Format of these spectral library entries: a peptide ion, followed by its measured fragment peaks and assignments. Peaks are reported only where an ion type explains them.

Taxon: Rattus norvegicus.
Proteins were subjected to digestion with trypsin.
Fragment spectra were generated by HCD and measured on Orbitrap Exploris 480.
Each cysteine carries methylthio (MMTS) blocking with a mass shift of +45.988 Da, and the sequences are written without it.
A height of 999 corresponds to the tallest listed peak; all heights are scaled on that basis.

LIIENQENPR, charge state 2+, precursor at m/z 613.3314
> 1112.568 (54) <y9>
> 999.485 (999) <y8>
> 982.460 (59) <y8-NH3>
> 886.400 (691) <y7>
> 869.369 (72) <y7-NH3>
> 868.391 (54) <y7-H2O>
> 757.358 (468) <y6>
> 740.334 (44) <y6-NH3>
> 643.316 (120) <y5>
> 626.296 (21) <y5-NH3>
> 604.818 (19) <precursor-NH3++>
> 515.257 (130) <y4>
> 500.246 (61) <y8++>
> 491.729 (28) <y8-NH3++>
> 469.305 (21) <b4>
> 386.214 (95) <y3>
> 379.184 (23) <y6++>
> 372.152 (17) <internal ENQ>
> 369.187 (17) <y3-NH3>
> 357.176 (26) <internal IEN>
> 340.259 (46) <b3>
> 272.172 (163) <y2>
> 255.145 (21) <y2-NH3>
> 244.092 (40) <internal EN>
> 243.134 (112) <internal IE>
> 227.175 (577) <b2>
> 226.082 (23) <internal EN-H2O>
> 215.139 (92) <internal IE-CO>
> 199.180 (857) <a2>
> 175.119 (33) <y1>
P(correct): 0.99

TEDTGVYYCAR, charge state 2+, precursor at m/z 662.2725
> 1093.445 (999) <y9>
> 1075.434 (106) <y9-H2O>
> 978.418 (446) <y8>
> 877.368 (581) <y7>
> 820.344 (196) <y6>
> 721.278 (704) <y5>
> 558.216 (214) <y4>
> 504.193 (55) <b5>
> 486.178 (58) <b5-H2O>
> 447.173 (56) <b4>
> 395.153 (96) <y3>
> 346.125 (233) <b3>
> 328.114 (84) <b3-H2O>
> 246.155 (57) <y2>
> 231.097 (471) <b2>
> 217.082 (90) <internal DT>
> 203.103 (721) <a2>
> 175.120 (145) <y1>
> 159.078 (59) <internal TG>
> 136.076 (92) <immonium Y>
P(correct): 0.99

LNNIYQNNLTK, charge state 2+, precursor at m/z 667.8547
> 1221.613 (59) <y10>
> 1107.580 (267) <y9>
> 1090.554 (62) <y9-NH3>
> 993.537 (199) <y8>
> 880.452 (999) <y7>
> 863.427 (71) <y7-NH3>
> 717.392 (227) <y6>
> 700.367 (87) <y6-NH3>
> 659.342 (58) <precursor-NH3++>
> 589.331 (144) <y5>
> 475.287 (56) <y4>
> 455.261 (71) <b4>
> 427.266 (94) <a4>
> 342.177 (499) <b3>
> 325.150 (95) <b3-NH3>
> 248.160 (101) <y2>
> 229.093 (114) <internal NN>
> 228.134 (471) <b2>
> 211.107 (88) <b2-NH3>
> 200.139 (173) <a2>
> 147.113 (235) <y1>
> 136.078 (190) <immonium Y>
> 130.086 (98) <y1-NH3>
P(correct): 0.99

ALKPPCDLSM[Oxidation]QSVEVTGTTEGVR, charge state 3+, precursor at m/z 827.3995
> 1234.627 (223) <y12>
> 1147.598 (286) <y11>
> 1118.508 (90) <b10>
> 1048.528 (827) <y10>
> 919.486 (502) <y9>
> 884.438 (91) <b8>
> 820.415 (999) <y8>
> 771.363 (82) <b7>
> 719.367 (669) <y7>
> 667.311 (83) <b12++>
> 662.344 (142) <y6>
> 561.302 (101) <y5>
> 459.137 (87) <internal PPCD>
> 331.209 (98) <y3>
> 185.129 (80) <b2>
> 175.119 (158) <y1>
> 157.134 (129) <a2>
P(correct): 0.99